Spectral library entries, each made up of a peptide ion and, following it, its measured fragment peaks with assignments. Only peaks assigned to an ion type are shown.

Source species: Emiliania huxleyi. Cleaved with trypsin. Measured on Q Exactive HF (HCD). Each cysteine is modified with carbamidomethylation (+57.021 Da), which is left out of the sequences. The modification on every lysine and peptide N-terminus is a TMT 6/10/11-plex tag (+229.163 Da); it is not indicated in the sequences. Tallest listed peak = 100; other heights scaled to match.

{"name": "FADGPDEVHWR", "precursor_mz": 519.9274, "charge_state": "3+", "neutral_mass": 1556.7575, "peaks": [[102.06, 4, "E immonium"], [110.07, 20, "H immonium"], [112.09, 2, "R-NH3 immonium"], [120.08, 12, "F immonium"], [157.11, 2, "y1-H2O"], [158.09, 5, "y1-NH3"], [159.09, 8, "W immonium"], [175.12, 26, "y1"], [230.17, 100, "cleaved tag"], [249.63, 8, "y3 2+"], [344.17, 3, "y2-NH3"], [349.24, 6, "a1"], [361.20, 13, "y2"], [377.24, 12, "b1"], [420.28, 5, "a2"], [448.28, 13, "b2"], [481.23, 2, "y3-NH3"], [498.26, 9, "y3"], [535.31, 2, "a3"], [563.30, 19, "b3"], [592.33, 9, "a4"], [597.33, 5, "y4"], [602.31, 2, "b4-H2O"], [620.32, 12, "b4"], [726.37, 2, "y5"], [832.40, 4, "b6"], [841.40, 2, "y6"]]}
How sure: firm, 99%

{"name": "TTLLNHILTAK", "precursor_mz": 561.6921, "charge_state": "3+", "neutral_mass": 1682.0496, "peaks": [[110.07, 100, "H immonium"], [197.13, 3, "int. TL-H2O"], [215.14, 1, "int. TL"], [223.16, 5, "int. HI-CO"], [224.11, 6, "int. NH-CO"], [228.13, 2, "int. LN"], [230.17, 49, "cleaved tag"], [251.15, 3, "int. HI"], [252.11, 2, "int. NH"], [331.22, 7, "b1"], [376.28, 41, "y1"], [404.27, 1, "a2"], [414.26, 3, "b2-H2O"], [432.27, 14, "b2"], [446.27, 1, "b6-H2O 2+"], [446.76, 4, "b6-NH3 2+"], [447.31, 25, "y2"], [455.27, 15, "b6 2+"], [517.36, 6, "a3"], [527.34, 4, "b3-H2O"], [530.35, 2, "y3-H2O"], [545.35, 29, "b3"], [548.36, 24, "y3"], [630.44, 2, "a4"], [643.43, 3, "y4-H2O"], [658.43, 29, "b4"], [661.45, 38, "y4"], [744.48, 6, "a5"], [754.47, 2, "b5-H2O"], [772.48, 60, "b5"], [774.53, 4, "y5"], [881.54, 1, "a6"], [892.51, 4, "b6-NH3"], [909.54, 2, "b6"]]}
How sure: firm, 99%

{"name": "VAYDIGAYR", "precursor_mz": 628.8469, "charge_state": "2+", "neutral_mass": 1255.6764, "peaks": [[112.09, 4, "R-NH3 immonium"], [136.08, 33, "Y immonium"], [158.09, 13, "y1-NH3"], [171.11, 3, "int. IG"], [175.12, 24, "y1"], [230.17, 100, "cleaved tag"], [242.15, 5, "int. IGA"], [301.24, 18, "a1"], [321.16, 10, "y2-NH3"], [329.24, 20, "b1"], [338.18, 2, "y2"], [350.14, 4, "int. AYD"], [372.28, 3, "a2"], [400.28, 13, "b2"], [449.22, 3, "y4-NH3"], [466.24, 2, "y4"], [535.34, 2, "a3"], [562.30, 4, "y5-NH3"], [563.34, 4, "b3"], [579.33, 36, "y5"], [678.37, 27, "b4"], [791.45, 1, "b5"], [848.47, 7, "b6"], [919.51, 3, "b7"], [928.45, 4, "y8"]]}
How sure: firm, 99%